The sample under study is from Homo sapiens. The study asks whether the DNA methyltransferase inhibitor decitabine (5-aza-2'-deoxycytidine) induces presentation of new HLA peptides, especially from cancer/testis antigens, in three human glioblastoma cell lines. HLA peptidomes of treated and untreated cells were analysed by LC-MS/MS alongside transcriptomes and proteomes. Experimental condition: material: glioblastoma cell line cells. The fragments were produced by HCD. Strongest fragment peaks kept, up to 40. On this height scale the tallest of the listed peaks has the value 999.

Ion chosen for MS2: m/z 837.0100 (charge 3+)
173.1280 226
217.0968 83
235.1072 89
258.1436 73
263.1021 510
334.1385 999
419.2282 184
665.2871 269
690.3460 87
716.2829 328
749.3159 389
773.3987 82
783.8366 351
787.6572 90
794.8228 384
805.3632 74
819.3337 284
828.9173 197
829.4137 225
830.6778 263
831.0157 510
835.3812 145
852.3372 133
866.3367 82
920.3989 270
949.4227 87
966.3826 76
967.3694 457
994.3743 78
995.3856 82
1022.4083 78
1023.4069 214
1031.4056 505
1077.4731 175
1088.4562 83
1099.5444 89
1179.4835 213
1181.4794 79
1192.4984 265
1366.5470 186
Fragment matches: 835.3812 [y7]; 949.4227 [y8 +N]; 1077.4731 [y9 +Q]; 1192.4984 [y10 +D]; 665.2871 [y11²⁺ +H]; 794.8228 [y14²⁺ +SGD]; 852.3372 [y15²⁺ +D]; 967.3694 [y17²⁺ +DD]; 1031.4056 [y18²⁺ +K]; 749.3159 [y20³⁺ +AL]; 787.6572 [y21³⁺ +D]; 263.1021 [b2 +FD]; 334.1385 [b3 +A]; 690.3460 [b6 +LKD]; 805.3632 [b7 +D]; 920.3989 [b8 +D]; 1179.4835 [b11 +SGD]; 716.2829 [b13²⁺ +HD]; 966.3826 [b17²⁺]; 1023.4069 [b18²⁺ +N]; 1181.4794 [b21²⁺ +STQ]; 258.1436 [y2-NH3]; 1022.4083 [y18-H2O²⁺]; 235.1072 [a2]; 830.6778 [prec-H2O³⁺]; 831.0157 [prec-NH3³⁺]
Peptide call: FDALKDDDSGDHDQNEENSTQK via the M+1 peak
Certainty: 90%
Alternative assignments: nothing close
Modifications: none
Formula: C100H150N30O46
Theoretical neutral mass: 2507.0320 Da
Matched intensity: 75%
Cleavages seen: 16 of 21
Taxon: Homo sapiens
Neutral mass: 2508.008 Da (M+1 peak)